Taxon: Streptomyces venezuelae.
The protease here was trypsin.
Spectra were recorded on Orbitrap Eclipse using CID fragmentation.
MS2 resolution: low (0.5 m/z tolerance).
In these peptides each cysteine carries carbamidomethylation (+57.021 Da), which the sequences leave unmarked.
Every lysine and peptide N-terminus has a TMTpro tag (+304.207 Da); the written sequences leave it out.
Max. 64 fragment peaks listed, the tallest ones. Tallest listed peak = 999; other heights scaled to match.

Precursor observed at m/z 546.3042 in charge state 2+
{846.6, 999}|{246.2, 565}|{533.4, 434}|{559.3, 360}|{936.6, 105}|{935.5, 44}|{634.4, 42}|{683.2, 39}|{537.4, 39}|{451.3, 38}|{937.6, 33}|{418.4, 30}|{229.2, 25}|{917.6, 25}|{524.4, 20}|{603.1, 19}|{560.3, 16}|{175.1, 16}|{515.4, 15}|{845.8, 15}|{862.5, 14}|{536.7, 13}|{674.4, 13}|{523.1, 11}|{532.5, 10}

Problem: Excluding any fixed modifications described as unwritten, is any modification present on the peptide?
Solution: No modifications to list.

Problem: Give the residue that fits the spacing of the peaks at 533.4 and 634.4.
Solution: For a gap of 101.0, the match is threonine (T), with residue mass 101.0.

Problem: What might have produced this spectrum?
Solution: {"LDTPDAR": 0.98}

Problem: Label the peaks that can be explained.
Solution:
- y(2)-NH3, 229.2
- y(2), 246.2
- b(1), 418.4
- b(2)-H2O, 515.4
- b(2), 533.4
- prec-H2O²⁺, 537.4
- y(5), 559.3
- y(5) iso1, 560.3
- b(3), 634.4
- b(5), 846.6
- b(6), 917.6